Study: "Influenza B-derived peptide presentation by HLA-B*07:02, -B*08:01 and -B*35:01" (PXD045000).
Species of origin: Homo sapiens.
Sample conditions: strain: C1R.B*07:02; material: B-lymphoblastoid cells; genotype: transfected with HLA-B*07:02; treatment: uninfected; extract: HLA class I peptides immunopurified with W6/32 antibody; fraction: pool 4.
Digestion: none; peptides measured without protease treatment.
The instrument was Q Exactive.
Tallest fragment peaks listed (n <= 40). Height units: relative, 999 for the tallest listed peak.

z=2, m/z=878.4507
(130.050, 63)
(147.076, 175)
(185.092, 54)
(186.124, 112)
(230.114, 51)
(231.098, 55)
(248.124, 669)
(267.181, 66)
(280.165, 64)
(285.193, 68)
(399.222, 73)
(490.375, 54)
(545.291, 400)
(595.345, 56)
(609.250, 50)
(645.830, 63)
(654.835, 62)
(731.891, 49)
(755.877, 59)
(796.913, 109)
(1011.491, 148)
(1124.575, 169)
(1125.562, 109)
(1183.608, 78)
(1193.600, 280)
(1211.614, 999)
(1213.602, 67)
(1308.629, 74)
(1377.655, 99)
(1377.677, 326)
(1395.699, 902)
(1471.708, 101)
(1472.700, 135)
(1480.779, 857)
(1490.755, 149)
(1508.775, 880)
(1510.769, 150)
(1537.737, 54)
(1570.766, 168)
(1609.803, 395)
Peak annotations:
ion	m/z
y1	147.076
y2	248.124
y5	545.291
y12	1471.708
y13	1570.766
b2	186.124
b3	285.193
b8	1011.491
b9	1124.575
b10	1211.614
b11^2	654.835
b12	1395.699
b13	1508.775
y1-NH3	130.050
y2-H2O	230.114
y2-NH3	231.098
b3-H2O	267.181
b10-H2O	1193.600
b11-H2O^2	645.830
b12-H2O	1377.677
b13-H2O	1490.755
a10	1183.608
a13	1480.779
internal SP	185.092
internal PSIT	399.222
y12 isotope	1472.700
Candidate sequences: {"GKVYYREDLSPSITQ": "99%"}
Modified residues: none | Precursor mass error: +1.7 ppm | Matched intensity: 84% | Protein match: Nidogen-1 (NID1, P14543) | Location: 118-132 | Organism: Homo sapiens | Observed mass: 1754.887 Da